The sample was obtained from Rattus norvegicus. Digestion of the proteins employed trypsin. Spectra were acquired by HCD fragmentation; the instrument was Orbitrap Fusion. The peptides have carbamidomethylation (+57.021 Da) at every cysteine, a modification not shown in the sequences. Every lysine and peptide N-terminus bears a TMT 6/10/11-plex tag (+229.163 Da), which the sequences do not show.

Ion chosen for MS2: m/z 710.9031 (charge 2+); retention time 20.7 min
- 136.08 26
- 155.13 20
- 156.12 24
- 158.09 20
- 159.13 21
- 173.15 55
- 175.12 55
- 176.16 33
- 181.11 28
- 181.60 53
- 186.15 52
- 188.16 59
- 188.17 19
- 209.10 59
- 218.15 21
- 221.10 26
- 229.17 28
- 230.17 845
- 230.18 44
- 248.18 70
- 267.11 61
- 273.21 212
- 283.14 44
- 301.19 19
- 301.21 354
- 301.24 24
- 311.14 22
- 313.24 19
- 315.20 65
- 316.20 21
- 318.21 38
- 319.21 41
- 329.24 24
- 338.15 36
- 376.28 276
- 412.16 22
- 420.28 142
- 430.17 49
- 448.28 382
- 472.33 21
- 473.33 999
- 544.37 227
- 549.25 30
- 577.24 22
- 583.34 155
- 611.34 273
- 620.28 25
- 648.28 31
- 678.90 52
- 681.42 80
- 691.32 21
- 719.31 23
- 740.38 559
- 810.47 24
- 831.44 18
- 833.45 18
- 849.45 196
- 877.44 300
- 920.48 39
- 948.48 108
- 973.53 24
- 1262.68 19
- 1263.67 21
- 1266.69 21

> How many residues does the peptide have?
The peptide has 8 residues.

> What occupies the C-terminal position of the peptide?
Lysine [K].

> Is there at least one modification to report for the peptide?
Nope.

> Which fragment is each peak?
136.08	imm. Y
181.11	int. HA-CO
209.10	int. HA
230.17	tag ion
267.11	int. EH
273.21	a1
283.14	int. FY-CO
301.21	b1
311.14	int. FY
338.15	int. EHA
376.28	y1
412.16	int. YEH-H2O
420.28	a2
430.17	int. YEH
448.28	b2
473.33	y2
544.37	y3
577.24	int. FYEH
583.34	a3
611.34	b3
681.42	y4
740.38	b4
810.47	y5
849.45	a5
877.44	b5
920.48	a6
948.48	b6
973.53	y6

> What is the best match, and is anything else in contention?
1. AFYEHAPK, 99%

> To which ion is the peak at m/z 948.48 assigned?
m/z 948.48 corresponds to b6, i.e. the first 6 residues (AFYEHA), charge 1+.

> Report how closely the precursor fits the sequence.
Compared with the calculated m/z (710.9031), the error amounts to 0.0 ppm.

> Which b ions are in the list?
b1, b2, b3, b4, b5 and b6.